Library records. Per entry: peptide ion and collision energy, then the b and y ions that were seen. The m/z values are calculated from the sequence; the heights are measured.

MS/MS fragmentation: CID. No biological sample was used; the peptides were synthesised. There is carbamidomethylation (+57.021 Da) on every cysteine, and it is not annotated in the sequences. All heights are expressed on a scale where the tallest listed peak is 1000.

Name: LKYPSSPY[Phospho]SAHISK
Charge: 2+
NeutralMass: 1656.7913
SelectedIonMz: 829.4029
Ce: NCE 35
m_z: [234.145,242.186,347.229,387.213,405.250,443.197,484.288,491.723,502.302,508.728,535.239,552.244,555.325,578.755,587.763,589.334,627.282,642.357,656.292,676.366,708.813,712.834,756.350,773.419,982.439,1016.449,1069.471,1103.481,1156.503,1174.518,1253.556,1311.577,1416.620,1424.661,1511.693]
rel: [10,60,70,60,500,20,40,20,30,50,10,50,80,70,40,160,200,90,120,150,720,150,250,140,270,90,170,30,130,30,1000,80,140,100,40]
assignment: ["y2+","b2+","y3+","b7++","b3+","y7++","y4+","y8++","b4+","b8++","y9++","b9++","y5+","y10++","b10++","b5+","y11++","y6+","b11++","b6+","y12++","b12++","b13++","b7+","y8+","b8+","y9+","b9+","y10+","b10+","y11+","b11+","y12+","b12+","b13+"]

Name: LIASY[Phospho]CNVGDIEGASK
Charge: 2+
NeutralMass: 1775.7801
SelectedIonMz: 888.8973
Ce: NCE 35
m_z: [298.213,305.182,362.203,385.245,438.227,491.246,495.249,575.264,604.330,628.274,696.779,719.357,740.295,775.813,776.378,788.305,832.355,875.447,902.348,989.490,1001.416,1058.438,1149.521,1173.465,1286.549,1392.550,1415.591,1472.613,1479.582,1543.650,1550.619,1630.682]
rel: [30,10,150,10,10,180,20,10,170,50,50,120,260,650,1000,130,130,160,30,160,230,50,240,120,100,110,120,20,200,90,110,40]
assignment: ["b3+","y3+","y4+","b4+","y9++","y5+","y10++","y11++","y6+","b5+","y12++","y7+","y13++","y14++","y8+","b6+","y15++","y9+","b7+","y10+","b8+","b9+","y11+","b10+","b11+","y12+","b12+","b13+","y13+","b14+","y14+","b15+"]

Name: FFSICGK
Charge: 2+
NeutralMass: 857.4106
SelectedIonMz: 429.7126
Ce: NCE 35
m_z: [295.144,364.165,382.176,477.249,564.281,711.349,712.312]
rel: [370,40,30,60,1000,50,20]
assignment: ["b2+","y3+","b3+","y4+","y5+","y6+","b6+"]

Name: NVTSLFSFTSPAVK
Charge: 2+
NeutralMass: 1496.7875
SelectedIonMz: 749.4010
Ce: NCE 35
m_z: [246.181,315.166,414.271,501.303,515.282,602.351,642.845,662.351,692.380,836.451,896.451,983.520,997.499,1084.531,1096.604,1183.636,1252.621,1284.683,1351.689]
rel: [38,38,887,623,113,396,151,264,38,792,132,1000,358,415,151,189,38,434,226]
assignment: ["y2+","b3+","y4+","y5+","b5+","y6+","y12++","b6+","y13++","y8+","b8+","y9+","b9+","b10+","y10+","y11+","b12+","y12+","b13+"]